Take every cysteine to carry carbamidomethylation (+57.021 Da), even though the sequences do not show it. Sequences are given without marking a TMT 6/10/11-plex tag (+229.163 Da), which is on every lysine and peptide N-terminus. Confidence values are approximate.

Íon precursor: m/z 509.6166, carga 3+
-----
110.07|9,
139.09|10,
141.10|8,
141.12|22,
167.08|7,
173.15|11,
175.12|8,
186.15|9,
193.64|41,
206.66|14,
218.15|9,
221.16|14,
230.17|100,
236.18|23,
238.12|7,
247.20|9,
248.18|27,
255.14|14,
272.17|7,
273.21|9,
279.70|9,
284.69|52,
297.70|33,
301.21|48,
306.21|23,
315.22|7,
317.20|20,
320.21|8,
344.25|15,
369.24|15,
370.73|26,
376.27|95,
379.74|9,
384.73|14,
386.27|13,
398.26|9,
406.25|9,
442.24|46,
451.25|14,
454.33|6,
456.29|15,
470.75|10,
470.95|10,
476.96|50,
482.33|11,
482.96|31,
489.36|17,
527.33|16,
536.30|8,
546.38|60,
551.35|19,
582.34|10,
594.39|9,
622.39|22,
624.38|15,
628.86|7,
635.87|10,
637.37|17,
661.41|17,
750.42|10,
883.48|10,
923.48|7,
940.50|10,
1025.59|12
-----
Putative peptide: RIS[Phospho]AEDGLK - 99%
Modifications: phosphorylation on S3 | Chemical formula: C57[13C]8H114N15[15N]2O22P | Monoisotopic mass: 1525.8271 Da | Precursor error: +0.6 ppm | Explained intensity: 45% | Neutral mass: 1525.828 Da | Residues whose order the peaks leave open: I2-E5
Ion assignments: 193.64 -> b1++ | 230.17 -> cleaved tag | 284.69 -> b3-H3PO4++ | 320.21 -> b4-H3PO4++ | 376.27 -> y1+ | 384.73 -> b5-H3PO4++ | 386.27 -> b1+ | 442.24 -> b6-H3PO4++ | 470.75 -> b7-H3PO4++ | 476.96 -> p-H3PO4+++ | 482.33 -> b2-NH3+ | 489.36 -> y2+ | 546.38 -> y3+ | 661.41 -> y4+ | 883.48 -> b6-H3PO4+ | 940.50 -> b7-H3PO4+

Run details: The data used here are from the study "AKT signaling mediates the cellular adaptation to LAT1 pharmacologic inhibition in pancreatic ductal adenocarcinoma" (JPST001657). In terms of species, the sample is from Homo sapiens. The study asks how pancreatic cancer cells adapt to pharmacologic inhibition of the amino acid transporter LAT1. MIA PaCa-2 cells were treated with the LAT1 inhibitor JPH203, and a second experiment combined it with the AKT inhibitor MK-2206. Each experiment is one TMT-multiplexed set: the phosphoproteomics set was enriched by IMAC and run as several fractions, and the combination set was run as two runs. Proteins were digested with trypsin. Source instrument: Q Exactive.